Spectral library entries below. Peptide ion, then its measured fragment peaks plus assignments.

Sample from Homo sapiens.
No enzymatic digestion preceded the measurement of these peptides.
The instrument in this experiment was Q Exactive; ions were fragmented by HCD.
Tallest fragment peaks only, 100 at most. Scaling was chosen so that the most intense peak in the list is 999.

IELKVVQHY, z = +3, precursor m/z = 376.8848
120.081 315
129.066 26
129.097 19
129.102 999
130.086 43
132.102 64
133.086 36
136.075 364 "imm. Y"
139.039 37
141.102 35
143.118 18
147.112 62
154.122 18
156.076 72
156.102 50
165.054 48
166.086 23
170.118 27
171.149 32
172.039 18
172.133 19
175.119 25
182.081 77 "y1"
183.112 41
183.149 30
184.133 21
185.165 19
197.128 76
201.123 348
215.139 313 "a2"
221.103 24
225.124 27 "b2-18"
226.143 48
228.134 30
229.118 25
242.186 69
243.134 107 "b2"
247.180 123
248.114 24
249.098 59
266.125 37
283.144 44
290.191 18
292.928 18
296.682 23
300.180 32
301.129 19 "y2-18"
315.626 18
319.140 319 "y2"
327.151 24
331.237 22
341.221 22
348.264 41
353.219 35
359.119 35
359.191 23
359.234 71
360.230 20
360.989 81
363.229 109
365.192 41 "int(VQH)"
370.546 21
378.705 35 "y6-17^2"
387.218 158 "y6^2"
388.732 32
402.729 24
408.739 44
417.744 74
424.292 25
429.187 54 "y3-18"
430.171 94 "y3-17"
434.276 33
436.266 29
443.761 136 "y7^2"
447.198 68 "y3"
449.768 46
450.268 75
452.287 96
455.300 25 "int(KVVQ)"
459.293 33
460.296 34
464.255 46
470.298 47 "int(ELKV)"
490.765 37
499.276 333 "y8-18^2"
508.281 121 "y8^2"
546.266 173 "y4"
551.355 28
563.323 21
587.388 32
588.391 51
592.356 24
628.311 23 "y5-17"
645.334 290 "y5"
679.416 34
697.425 35
705.438 18
751.456 24
773.430 106 "y6"
816.474 35
Confidence: secure

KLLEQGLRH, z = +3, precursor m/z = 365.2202
115.086 25
120.081 77
129.102 999
130.086 79
132.102 90
136.075 83
141.102 30
147.113 140
156.077 102 "y1"
157.133 348
175.119 29
183.149 47
185.129 77
185.165 24
187.108 29
188.103 31
197.165 47
198.124 52
199.181 67
201.123 56
208.108 68
209.092 34
211.144 37
215.139 30
216.098 46
222.019 40
225.159 25 "b2-17"
226.119 95
227.175 36
228.134 31
230.150 38
240.153 54
242.186 72 "b2"
243.146 63
248.161 155
248.666 49
254.149 81
262.151 35
262.663 38
268.140 24
271.140 33
286.674 74
288.679 39
297.160 37 "y5-17^2"
297.192 29
302.677 50
311.190 24
312.177 24 "y2"
313.223 83
322.070 55
323.079 94
323.172 38
325.187 61
327.166 25
335.200 234 "b6^2"
336.086 31
340.198 23
343.505 37
344.194 33
345.177 94
345.221 24
347.128 36
348.934 39
352.677 27
353.869 33
356.230 50
359.545 46 "prec-17^3"
361.191 35 "y6-18^2"
362.203 324
366.945 24
375.195 42
409.256 79
410.239 66
422.240 32
426.234 28
426.737 47 "y7^2"
427.267 552
432.252 51
441.693 24
456.269 111
461.753 32
475.288 238
479.299 23
482.284 110 "y4"
507.292 123
512.812 33
524.318 114
541.298 32
554.329 38
572.340 537
592.234 24
593.315 33 "y5-17"
610.342 61 "y5"
651.384 30 "b6-18"
669.393 449 "b6"
722.357 25 "y6-17"
739.384 69 "y6"
754.284 29
783.435 133
922.500 24
Confidence: secure

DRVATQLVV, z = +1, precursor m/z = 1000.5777
110.071 35
111.175 885
111.287 31
113.198 21
113.210 21
126.055 47
127.038 43
129.102 116
136.075 43
138.054 77
157.096 20
166.086 19
168.066 19
173.117 18
176.708 21
179.801 20
185.092 17
186.076 21
197.127 18
200.102 20
204.087 62
224.257 16
230.113 33
236.029 23
250.148 39
255.108 60
272.135 39 "b2"
287.054 25
301.150 23 "int(ATQ)"
324.193 17
343.196 27 "int(TQL)"
354.177 41
358.198 30
371.204 40 "b3"
393.828 21
414.234 41 "int(ATQL)"
425.213 57 "b4-17"
426.236 29
438.239 20
440.285 21 "y4-18"
442.238 24 "b4"
475.213 22
493.161 18
513.303 41
526.261 37 "b5-17"
543.285 39 "b5"
569.822 21
570.298 24
636.308 54
654.322 75 "b6-17"
667.344 26
671.346 46 "b6"
683.443 56
685.351 21
713.344 22
750.371 25
756.434 47 "a7"
767.404 170 "b7-17"
772.387 43
784.431 64 "b7"
796.529 81
821.454 27
828.675 24
855.504 48 "a8"
866.470 57 "b8-17"
883.494 202 "b8"
885.551 999 "y8"
885.640 27
901.510 442
936.474 111
956.553 155
958.552 33
972.526 29
982.569 103 "prec-18"
983.556 204 "prec-17"
Confidence: secure

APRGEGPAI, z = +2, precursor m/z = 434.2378
98.984 55
102.055 47 "imm. E"
107.049 24
110.071 338
112.087 43 "imm. R-17"
115.087 56
116.070 30
120.081 73
127.087 44 "int(GP-28)"
129.102 271
131.081 46
132.102 784 "y1"
133.097 18
136.076 154
138.066 18
141.102 82 "a2"
147.044 31
147.113 19
155.081 65 "int(GP)"
159.076 76
169.097 80 "b2"
175.119 42
183.113 43
187.108 39
199.181 20
201.124 32
203.139 22 "y2"
226.119 53 "int(GPA)"
227.139 20
228.143 23
235.119 54
236.151 18
241.140 29
253.178 35
254.161 26 "int(PR)"
261.087 20
272.160 68
274.187 39
276.156 26
283.656 21
284.646 42 "b6^2"
288.145 20
288.648 75
297.653 307
300.193 64 "y3"
310.169 62
319.174 253
324.167 108 "b7-18^2"
325.198 21 "b3"
333.172 550 "b7^2"
342.688 50
345.190 23
345.688 42
354.693 265
357.214 27 "y4"
359.685 72 "b8-18^2"
368.691 141 "b8^2"
373.700 19
378.224 20
392.223 47
398.719 19 "y8^2"
409.219 23
410.690 23
412.542 20
416.037 18
416.243 36
419.695 27
420.198 34
425.229 33 "prec-18^2"
440.226 42 "int(PRGE)"
479.237 21
479.788 31
480.266 85
481.270 165
483.267 44 "a5"
497.246 146 "int(PRGEG)"
511.262 130 "b5"
537.279 22
540.287 56 "a6"
543.836 24
550.273 35 "b6-18"
559.283 20
568.284 934 "b6"
582.301 21
594.300 102 "int(PRGEGP)"
594.356 20
595.357 33
637.341 19 "a7"
639.320 48
665.336 170 "b7"
699.378 24 "y7"
701.328 25
707.439 18
708.378 458 "a8"
708.441 28
718.363 22 "b8-18"
729.320 20
736.373 999 "b8"
754.384 25
796.432 49 "y8"
Confidence: secure